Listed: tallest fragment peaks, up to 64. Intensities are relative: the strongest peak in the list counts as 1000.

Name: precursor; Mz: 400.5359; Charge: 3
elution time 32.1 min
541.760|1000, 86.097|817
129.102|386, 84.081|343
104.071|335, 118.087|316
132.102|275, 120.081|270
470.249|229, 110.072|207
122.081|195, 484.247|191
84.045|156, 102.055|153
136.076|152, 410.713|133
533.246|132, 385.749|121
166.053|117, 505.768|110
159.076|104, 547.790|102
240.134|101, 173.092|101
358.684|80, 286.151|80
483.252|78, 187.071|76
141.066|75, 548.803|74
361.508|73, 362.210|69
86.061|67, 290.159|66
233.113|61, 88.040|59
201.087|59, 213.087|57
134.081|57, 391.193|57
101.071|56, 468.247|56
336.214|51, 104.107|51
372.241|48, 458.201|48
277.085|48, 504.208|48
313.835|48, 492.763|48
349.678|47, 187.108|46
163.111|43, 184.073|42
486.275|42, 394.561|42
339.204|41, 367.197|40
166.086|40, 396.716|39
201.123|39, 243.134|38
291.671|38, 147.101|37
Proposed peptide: RERHPGSFDV [secure, 99%]
Calculated mass: 1198.5843 Da
Precursor mass error: +1.3 ppm
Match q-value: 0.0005
Measured neutral mass: 1198.586 Da
Annotation: {"84.045": "immonium E-H2O", "88.040": "immonium D", "102.055": "immonium E", "110.072": "immonium H", "118.087": "y1", "120.081": "immonium F", "233.113": "y2", "286.151": "b2", "290.159": "b4²⁺", "358.684": "b6-NH3²⁺", "367.197": "b6²⁺", "410.713": "b7²⁺", "484.247": "b8²⁺", "504.208": "int. PGSFD", "533.246": "b9-NH3²⁺", "541.760": "b9²⁺"}

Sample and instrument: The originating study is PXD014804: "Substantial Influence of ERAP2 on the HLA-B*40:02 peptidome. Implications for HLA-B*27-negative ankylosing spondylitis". Species sampled: Homo sapiens. Sample details: strain: HMy2.C1R transfected with HLA-B*40:02; material: B lymphoblastoid cells; extract: HLA class I-bound peptides (W6/32 immunoaffinity, acid elution). Proteolytic digestion was not part of the sample preparation. Acquisition: HCD on Q Exactive.